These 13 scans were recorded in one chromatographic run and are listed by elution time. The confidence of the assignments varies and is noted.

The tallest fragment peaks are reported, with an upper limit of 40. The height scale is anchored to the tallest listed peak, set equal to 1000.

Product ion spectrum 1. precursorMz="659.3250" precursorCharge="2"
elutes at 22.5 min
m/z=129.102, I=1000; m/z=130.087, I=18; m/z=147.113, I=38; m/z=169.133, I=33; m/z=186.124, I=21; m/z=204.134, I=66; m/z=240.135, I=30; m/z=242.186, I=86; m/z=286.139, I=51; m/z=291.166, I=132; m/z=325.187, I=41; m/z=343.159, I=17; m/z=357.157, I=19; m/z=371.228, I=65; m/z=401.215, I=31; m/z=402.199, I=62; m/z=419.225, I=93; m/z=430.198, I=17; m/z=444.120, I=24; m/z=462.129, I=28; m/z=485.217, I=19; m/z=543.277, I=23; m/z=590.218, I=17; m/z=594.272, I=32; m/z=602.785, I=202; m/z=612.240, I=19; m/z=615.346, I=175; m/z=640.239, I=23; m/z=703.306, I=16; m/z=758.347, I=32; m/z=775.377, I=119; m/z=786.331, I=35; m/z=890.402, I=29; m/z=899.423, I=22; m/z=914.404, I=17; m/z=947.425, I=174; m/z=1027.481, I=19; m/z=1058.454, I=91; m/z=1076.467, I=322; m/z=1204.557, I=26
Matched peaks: 147.11 y1, 204.13 y2, 291.17 y3, 419.23 y4, 615.35 y6, 775.38 y7, 890.40 y8, 947.43 y9, 1076.47 y10, 1204.56 y11, 602.79 y11(2+), 242.19 b2, 371.23 b3, 543.28 b5, 703.31 b6, 899.42 b8, 1027.48 b9, 129.10 y1-H2O, 130.09 y1-NH3, 186.12 y2-H2O, 401.22 y4-H2O, 402.20 y4-NH3, 758.35 y7-NH3, 1058.45 y10-H2O, 594.27 y11-NH3(2+), 325.19 PVQ internal, 357.16 C[+57.0215]PV internal, 462.13 EGDC[+57.0215] internal, 485.22 C[+57.0215]PVQ internal
Top candidate: IKEGDC[+57.0215]PVQSGK
Confidence: very high
Formula: C54H92N16O20S
Calculated mass: 1316.6395 Da
Bond coverage: 10 of 11
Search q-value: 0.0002
Measured neutral mass: 1316.635 Da

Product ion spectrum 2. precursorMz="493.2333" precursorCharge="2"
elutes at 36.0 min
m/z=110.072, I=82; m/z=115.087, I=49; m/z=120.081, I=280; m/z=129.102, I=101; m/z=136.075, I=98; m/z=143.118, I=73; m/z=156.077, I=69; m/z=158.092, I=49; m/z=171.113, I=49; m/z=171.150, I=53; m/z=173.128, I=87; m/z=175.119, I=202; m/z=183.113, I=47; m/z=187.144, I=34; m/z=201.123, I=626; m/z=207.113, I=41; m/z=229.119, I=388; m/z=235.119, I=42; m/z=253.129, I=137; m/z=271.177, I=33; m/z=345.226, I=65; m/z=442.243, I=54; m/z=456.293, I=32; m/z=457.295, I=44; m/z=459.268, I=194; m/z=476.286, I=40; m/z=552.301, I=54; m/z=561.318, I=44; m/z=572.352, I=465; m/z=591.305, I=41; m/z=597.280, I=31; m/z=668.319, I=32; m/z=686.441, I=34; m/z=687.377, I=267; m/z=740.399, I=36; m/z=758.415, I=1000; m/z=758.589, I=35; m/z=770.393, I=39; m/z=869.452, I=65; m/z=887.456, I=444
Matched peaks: 156.08 y1, 253.13 y2, 597.28 y5, 668.32 y6, 171.11 b2, 235.12 y2-H2O, 143.12 a2, 110.07 imm H
Top candidate: GLM[+15.9949]AALC[+57.0215]PH
Confidence: moderate
Measured neutral mass: 984.452 Da

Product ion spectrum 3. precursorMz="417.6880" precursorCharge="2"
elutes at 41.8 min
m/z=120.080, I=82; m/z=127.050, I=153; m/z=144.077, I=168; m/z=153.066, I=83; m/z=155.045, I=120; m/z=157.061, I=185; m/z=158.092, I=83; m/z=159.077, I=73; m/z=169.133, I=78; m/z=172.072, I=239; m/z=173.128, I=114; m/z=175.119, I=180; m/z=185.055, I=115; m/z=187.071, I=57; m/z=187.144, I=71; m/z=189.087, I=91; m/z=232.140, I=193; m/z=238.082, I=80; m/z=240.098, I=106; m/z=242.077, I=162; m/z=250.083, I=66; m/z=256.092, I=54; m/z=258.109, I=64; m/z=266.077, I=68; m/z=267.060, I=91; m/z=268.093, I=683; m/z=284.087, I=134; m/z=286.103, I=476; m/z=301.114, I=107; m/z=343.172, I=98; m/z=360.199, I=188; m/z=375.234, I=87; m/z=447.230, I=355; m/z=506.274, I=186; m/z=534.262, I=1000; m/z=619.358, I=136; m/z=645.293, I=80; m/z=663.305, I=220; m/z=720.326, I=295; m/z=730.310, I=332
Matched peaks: 175.12 y1, 232.14 y2, 360.20 y3, 447.23 y4, 534.26 y5, 663.31 y6, 720.33 y7, 172.07 b2, 301.11 b3, 158.09 y1-NH3, 343.17 y3-NH3, 645.29 y6-H2O, 155.05 b2-NH3, 284.09 b3-NH3, 144.08 a2, 159.08 GE-CO internal, 187.07 GE internal
Top candidate: NGESSQGR
Confidence: very high
Formula: C30H51N13O15
Calculated mass: 833.3628 Da
Bond coverage: 7 of 7
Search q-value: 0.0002
Measured neutral mass: 833.361 Da

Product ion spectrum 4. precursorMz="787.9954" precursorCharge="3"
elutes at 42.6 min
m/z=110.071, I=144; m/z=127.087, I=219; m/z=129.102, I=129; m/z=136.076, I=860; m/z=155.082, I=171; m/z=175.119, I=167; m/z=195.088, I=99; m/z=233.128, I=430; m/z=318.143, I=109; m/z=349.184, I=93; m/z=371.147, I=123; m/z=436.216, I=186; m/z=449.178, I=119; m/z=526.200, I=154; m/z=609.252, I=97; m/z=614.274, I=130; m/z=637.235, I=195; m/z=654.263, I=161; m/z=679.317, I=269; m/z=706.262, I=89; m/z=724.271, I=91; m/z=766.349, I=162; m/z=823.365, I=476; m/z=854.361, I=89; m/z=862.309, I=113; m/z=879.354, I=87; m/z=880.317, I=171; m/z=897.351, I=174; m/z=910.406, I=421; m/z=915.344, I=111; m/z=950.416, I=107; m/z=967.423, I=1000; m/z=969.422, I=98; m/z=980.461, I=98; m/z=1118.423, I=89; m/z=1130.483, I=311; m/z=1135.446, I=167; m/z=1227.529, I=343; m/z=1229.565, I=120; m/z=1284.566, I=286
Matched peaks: 175.12 y1, 349.18 y3, 436.22 y4, 679.32 y6, 766.35 y7, 823.37 y8, 910.41 y9, 967.42 y10, 1130.48 y11, 1227.53 y12, 614.27 y12(2+), 1284.57 y13, 526.20 b6, 654.26 b7, 371.15 b8(2+), 915.34 b10, 1135.45 b12, 637.24 b7-NH3, 724.27 b8-NH3, 897.35 b10-H2O, 449.18 b10-H2O(2+), 1118.42 b12-NH3, 127.09 GP-CO internal, 155.08 GP internal, 318.14 YGP internal, 110.07 imm H, 136.08 imm Y
Top candidate: [+43.0058]-HGSGSGQSSSYGPYGSGSGWSSSR
Confidence: low
Measured neutral mass: 2360.964 Da

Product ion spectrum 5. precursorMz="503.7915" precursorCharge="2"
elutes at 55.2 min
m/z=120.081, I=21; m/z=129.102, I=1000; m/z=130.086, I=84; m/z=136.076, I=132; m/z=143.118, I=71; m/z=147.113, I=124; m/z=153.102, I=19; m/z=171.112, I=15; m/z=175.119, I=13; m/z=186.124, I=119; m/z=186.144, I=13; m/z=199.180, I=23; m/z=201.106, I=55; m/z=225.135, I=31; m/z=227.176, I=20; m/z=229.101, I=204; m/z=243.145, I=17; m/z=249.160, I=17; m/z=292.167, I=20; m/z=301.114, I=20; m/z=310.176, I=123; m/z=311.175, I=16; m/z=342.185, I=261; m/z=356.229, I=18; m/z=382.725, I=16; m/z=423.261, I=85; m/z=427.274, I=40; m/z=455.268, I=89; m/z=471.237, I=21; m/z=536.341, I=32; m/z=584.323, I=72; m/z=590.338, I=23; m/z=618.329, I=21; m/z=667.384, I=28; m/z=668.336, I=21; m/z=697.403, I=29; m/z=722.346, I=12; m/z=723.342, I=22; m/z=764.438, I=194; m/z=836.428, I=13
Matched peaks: 147.11 y1, 310.18 y2, 423.26 y3, 536.34 y4, 667.38 y5, 764.44 y6, 382.73 y6(2+), 243.15 b3, 471.24 b5, 584.32 b6, 697.40 b7, 129.10 y1-H2O, 130.09 y1-NH3, 292.17 y2-H2O, 225.14 b3-H2O, 342.19 PMI internal, 455.27 PMII internal, 618.33 PMIIY internal, 136.08 imm Y
Top candidate: GGKPMIIYK
Confidence: very high
Formula: C47H79N11O11S
Calculated mass: 1005.5681 Da
Bond coverage: 6 of 8
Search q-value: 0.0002
Measured neutral mass: 1005.568 Da

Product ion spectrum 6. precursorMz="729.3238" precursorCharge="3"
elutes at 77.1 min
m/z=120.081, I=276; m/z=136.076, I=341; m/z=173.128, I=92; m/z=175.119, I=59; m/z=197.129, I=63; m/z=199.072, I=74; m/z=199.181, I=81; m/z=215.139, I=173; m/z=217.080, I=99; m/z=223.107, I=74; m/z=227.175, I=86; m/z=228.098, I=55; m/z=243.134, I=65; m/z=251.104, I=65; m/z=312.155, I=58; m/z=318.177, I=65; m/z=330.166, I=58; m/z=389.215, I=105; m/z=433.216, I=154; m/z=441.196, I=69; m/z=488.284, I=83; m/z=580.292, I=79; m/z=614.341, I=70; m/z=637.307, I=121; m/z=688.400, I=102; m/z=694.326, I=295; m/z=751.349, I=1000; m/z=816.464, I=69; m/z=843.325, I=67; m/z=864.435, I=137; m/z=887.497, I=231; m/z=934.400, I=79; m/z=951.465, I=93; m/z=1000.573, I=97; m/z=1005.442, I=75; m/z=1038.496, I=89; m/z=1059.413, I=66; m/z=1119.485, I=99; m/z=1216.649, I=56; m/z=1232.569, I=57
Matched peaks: 175.12 y1, 433.22 y5, 637.31 y7, 694.33 y8, 751.35 y9, 864.44 y10, 951.47 y11, 1038.50 y12, 251.10 b2, 843.33 b10, 1059.41 b12-H2O, 223.11 a2, 120.08 imm F, 136.08 imm Y
Top candidate: YSYGGGSGGGFSASSLGGGFGGGSR
Confidence: high
Formula: C93H132N28O34
Calculated mass: 2184.9461 Da
Bond coverage: 10 of 24
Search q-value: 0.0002
Measured neutral mass: 2184.950 Da

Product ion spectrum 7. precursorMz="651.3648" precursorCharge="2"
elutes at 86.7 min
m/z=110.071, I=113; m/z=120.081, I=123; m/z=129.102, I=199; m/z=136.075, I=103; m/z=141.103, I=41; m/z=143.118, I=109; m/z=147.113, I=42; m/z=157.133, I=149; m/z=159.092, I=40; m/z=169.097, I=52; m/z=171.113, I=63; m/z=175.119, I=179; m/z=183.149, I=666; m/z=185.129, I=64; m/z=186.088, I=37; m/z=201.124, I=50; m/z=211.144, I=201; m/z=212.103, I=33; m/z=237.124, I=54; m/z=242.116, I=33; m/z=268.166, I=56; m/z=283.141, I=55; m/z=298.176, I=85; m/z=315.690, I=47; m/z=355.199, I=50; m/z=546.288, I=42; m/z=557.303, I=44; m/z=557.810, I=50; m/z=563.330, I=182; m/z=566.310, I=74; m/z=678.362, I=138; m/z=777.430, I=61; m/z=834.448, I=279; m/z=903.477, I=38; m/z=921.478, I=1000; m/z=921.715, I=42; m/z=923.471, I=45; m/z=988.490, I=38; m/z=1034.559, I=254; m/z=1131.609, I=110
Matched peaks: 175.12 y1, 563.33 y4, 678.36 y5, 777.43 y6, 834.45 y7, 921.48 y8, 1034.56 y9, 1131.61 y10, 566.31 y10(2+), 171.11 b2, 268.17 b3, 903.48 y8-H2O, 557.30 y10-H2O(2+), 143.12 a2, 141.10 AP-CO internal, 169.10 AP internal, 183.15 PL-CO internal, 201.12 LS internal, 211.14 PL internal, 298.18 PLS internal, 355.20 PLSG internal, 120.08 imm F
Top candidate: VAPLSGVDFQLR
Confidence: very high
Formula: C59H96N16O17
Calculated mass: 1300.7139 Da
Bond coverage: 8 of 11
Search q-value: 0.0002
Measured neutral mass: 1300.715 Da

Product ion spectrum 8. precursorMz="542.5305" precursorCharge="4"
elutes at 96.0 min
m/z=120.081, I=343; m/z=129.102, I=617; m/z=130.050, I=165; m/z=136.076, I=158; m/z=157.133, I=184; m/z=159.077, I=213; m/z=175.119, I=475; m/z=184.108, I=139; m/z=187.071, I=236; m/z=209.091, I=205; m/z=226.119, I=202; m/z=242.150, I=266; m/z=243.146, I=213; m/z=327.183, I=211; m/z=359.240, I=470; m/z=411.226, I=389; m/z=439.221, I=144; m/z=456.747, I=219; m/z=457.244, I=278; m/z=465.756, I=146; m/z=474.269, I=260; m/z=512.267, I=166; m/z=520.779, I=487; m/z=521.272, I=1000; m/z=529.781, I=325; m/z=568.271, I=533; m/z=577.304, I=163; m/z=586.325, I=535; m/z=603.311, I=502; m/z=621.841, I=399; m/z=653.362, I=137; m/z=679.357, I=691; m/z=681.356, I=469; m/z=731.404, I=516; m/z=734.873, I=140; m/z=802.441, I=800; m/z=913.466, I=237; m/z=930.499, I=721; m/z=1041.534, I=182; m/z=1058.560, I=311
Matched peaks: 175.12 y1, 359.24 y3, 474.27 y4, 603.31 y5, 731.40 y6, 802.44 y7, 930.50 y8, 465.76 y8(2+), 1058.56 y9, 529.78 y9(2+), 586.33 y10(2+), 621.84 y11(2+), 679.36 y12(2+), 243.15 b2, 568.27 b5, 681.36 b6, 457.24 y4-NH3, 913.47 y8-NH3, 456.75 y8-H2O(2+), 1041.53 y9-NH3, 520.78 y9-H2O(2+), 521.27 y9-NH3(2+), 734.87 y13-H2O(2+), 226.12 b2-NH3, 653.36 a6, 159.08 DA-CO internal, 187.07 DA internal, 242.15 LQ internal, 439.22 LN[-17.0265]DL internal
Top candidate: NKLN[-17.0265]DLEDALQQAKEDLAR
Confidence: low
Other candidates: N[-17.0265]KLNDLEDALQQAKEDLAR - very low
Measured neutral mass: 2166.093 Da

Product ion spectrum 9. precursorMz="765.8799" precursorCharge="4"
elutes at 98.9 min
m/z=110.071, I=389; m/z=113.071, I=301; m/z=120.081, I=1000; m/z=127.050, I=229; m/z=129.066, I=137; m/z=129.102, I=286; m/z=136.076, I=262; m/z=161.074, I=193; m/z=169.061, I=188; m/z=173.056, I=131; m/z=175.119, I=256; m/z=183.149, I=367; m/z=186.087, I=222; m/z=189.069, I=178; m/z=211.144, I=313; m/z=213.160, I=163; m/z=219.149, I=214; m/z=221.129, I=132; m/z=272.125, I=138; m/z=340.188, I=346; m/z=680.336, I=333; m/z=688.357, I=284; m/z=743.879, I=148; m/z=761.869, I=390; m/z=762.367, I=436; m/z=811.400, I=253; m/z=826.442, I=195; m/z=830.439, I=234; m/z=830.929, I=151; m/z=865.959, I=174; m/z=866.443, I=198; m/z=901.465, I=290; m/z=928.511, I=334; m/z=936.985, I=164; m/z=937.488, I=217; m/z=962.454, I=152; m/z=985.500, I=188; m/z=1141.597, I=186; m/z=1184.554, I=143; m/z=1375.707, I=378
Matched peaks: 175.12 y1, 826.44 y7, 1141.60 y10, 1375.71 y12, 688.36 y12(2+), 830.44 y15(2+), 865.96 y16(2+), 901.47 y17(2+), 936.99 y18(2+), 189.07 b2, 743.88 y13-NH3(2+), 161.07 a2, 110.07 imm H, 937.49 y18(2+) M+1
Top candidate: GMETPTGVC[+57.0215]AALAAAGVQPHSLDLSHNSLR
Confidence: high
Formula: C128H210N40O43S2
Calculated mass: 3059.4917 Da
Bond coverage: 9 of 29
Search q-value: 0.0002
Measured neutral mass: 3059.490 Da

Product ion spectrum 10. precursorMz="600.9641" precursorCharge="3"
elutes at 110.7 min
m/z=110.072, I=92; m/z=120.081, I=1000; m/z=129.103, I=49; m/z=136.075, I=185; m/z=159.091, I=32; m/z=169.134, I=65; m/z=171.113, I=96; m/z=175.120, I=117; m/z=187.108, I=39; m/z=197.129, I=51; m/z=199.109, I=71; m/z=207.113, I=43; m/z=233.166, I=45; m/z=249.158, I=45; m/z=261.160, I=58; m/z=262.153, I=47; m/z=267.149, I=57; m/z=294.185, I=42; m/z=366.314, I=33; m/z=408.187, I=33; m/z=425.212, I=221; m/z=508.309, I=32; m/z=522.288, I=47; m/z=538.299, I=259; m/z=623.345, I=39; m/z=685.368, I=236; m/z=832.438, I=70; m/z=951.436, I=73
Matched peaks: 175.12 y1, 262.15 y2, 425.21 y3, 538.30 y4, 685.37 y5, 832.44 y6, 199.11 b2, 508.31 b5, 623.35 b6, 408.19 y3-NH3, 951.44 b10-H2O, 171.11 a2, 169.13 PV-CO internal, 197.13 PV internal, 233.17 FL-CO internal, 261.16 FL internal, 294.19 PPV internal, 120.08 imm F, 136.08 imm Y
Top candidate: TPPVLDSDGSFFLYSR
Confidence: very high
Formula: C83H121N19O26
Calculated mass: 1799.8730 Da
Bond coverage: 9 of 15
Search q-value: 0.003
Measured neutral mass: 1799.870 Da

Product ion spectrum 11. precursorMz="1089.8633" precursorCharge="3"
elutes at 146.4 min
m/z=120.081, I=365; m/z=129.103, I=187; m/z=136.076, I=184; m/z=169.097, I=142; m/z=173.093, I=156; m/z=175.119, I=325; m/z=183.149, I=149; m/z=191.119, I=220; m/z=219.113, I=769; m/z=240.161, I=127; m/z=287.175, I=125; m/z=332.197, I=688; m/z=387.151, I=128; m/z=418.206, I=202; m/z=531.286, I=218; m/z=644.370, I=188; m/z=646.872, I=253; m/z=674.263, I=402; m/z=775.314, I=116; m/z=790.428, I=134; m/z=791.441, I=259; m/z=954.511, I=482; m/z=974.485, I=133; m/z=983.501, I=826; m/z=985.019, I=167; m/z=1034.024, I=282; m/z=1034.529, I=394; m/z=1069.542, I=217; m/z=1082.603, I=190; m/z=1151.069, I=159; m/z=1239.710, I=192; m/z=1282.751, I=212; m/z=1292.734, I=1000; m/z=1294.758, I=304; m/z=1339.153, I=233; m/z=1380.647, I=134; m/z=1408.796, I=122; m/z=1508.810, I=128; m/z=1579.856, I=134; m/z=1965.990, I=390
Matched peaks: 175.12 y1, 418.21 y3, 531.29 y4, 644.37 y5, 791.44 y6, 954.51 y7, 1082.60 y8, 1292.73 y10, 646.87 y10(2+), 1508.81 y12, 1579.86 y13, 790.43 y13(2+), 1965.99 y17, 983.50 y17(2+), 1034.02 y18(2+), 1069.54 y19(2+), 1151.07 y20(2+), 219.11 b2, 332.20 b3, 191.12 a2, 173.09 AT internal, 387.15 PSSN[+0.9840] internal, 120.08 imm F, 136.08 imm Y, 1034.53 y18(2+) M+1
Top candidate: FALLM[+15.9949]TNC[+57.0215]YATPSSN[+0.9840]ATDPLKYFIIQDR
Confidence: high
Formula: C146H223N35O46S2
Calculated mass: 3266.5628 Da
Bond coverage: 16 of 27
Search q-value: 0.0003
Measured neutral mass: 3266.568 Da

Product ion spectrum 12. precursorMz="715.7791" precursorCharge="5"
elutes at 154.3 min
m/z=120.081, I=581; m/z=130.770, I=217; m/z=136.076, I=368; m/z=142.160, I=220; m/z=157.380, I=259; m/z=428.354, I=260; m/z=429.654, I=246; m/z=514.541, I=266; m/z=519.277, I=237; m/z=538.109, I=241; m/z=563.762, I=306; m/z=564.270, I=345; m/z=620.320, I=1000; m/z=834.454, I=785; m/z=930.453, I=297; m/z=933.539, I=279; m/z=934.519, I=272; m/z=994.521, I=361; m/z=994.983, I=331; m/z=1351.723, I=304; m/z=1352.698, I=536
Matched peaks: 519.28 y4, 620.32 y5, 834.45 y7, 563.76 b10(2+), 1352.70 b12, 930.45 b17(2+), 994.98 b18(2+), 120.08 imm F
Top candidate: SGN[+0.9840]TFRPEVHLLPPPSEELALNELVTLTC[+57.0215]LAR
Confidence: low
Measured neutral mass: 3573.859 Da

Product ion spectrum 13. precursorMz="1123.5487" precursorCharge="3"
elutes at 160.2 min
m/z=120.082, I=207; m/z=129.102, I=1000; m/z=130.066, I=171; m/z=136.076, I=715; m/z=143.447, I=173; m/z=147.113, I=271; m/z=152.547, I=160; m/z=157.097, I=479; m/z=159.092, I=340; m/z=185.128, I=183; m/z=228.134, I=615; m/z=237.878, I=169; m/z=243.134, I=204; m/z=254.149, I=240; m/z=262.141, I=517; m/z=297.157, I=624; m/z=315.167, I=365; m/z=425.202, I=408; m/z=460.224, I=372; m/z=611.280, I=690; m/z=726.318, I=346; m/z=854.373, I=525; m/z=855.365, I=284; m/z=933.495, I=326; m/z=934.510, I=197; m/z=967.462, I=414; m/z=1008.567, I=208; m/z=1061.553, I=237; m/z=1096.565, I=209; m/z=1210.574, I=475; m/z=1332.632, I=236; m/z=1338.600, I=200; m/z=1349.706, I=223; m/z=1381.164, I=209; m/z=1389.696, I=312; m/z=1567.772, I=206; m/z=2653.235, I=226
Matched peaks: 147.11 y1, 262.14 y2, 425.20 y3, 611.28 y4, 726.32 y5, 854.37 y6, 967.46 y7, 157.10 b1, 228.13 b2, 315.17 b3, 933.50 b8, 1061.55 b9, 1381.16 y23-NH3(2+), 297.16 b3-H2O, 460.22 b4-H2O, 129.10 a1, 185.13 AL internal, 243.13 LE internal, 136.08 imm Y, 159.09 imm W
Top candidate: [+43.0058]-LASYLDKVQALEEANNDLENKIQDWYDK
Confidence: low
Measured neutral mass: 3367.624 Da

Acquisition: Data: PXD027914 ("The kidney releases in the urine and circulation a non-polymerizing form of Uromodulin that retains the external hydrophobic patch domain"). The sample material stems from Homo sapiens. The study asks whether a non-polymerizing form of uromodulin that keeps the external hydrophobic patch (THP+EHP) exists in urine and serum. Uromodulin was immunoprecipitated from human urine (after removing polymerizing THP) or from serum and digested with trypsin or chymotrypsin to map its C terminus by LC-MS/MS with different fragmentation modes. Immunoprecipitation with anti-THP+EHP antibody; urea denaturation, TCEP reduction, chloroacetamide alkylation, PNGase F deglycosylation, trypsin/LysC or chymotrypsin digestion, C18 cleanup; Orbitrap Fusion Lumos (CID or EThcD) or Exploris 480 with FAIMS. Sample conditions: material: urine; method: Orbitrap Exploris 480, FAIMS 3 compensation voltages, 180 min gradient. Proteins were proteolysed with trypsin. Fragmentation was carried out by HCD.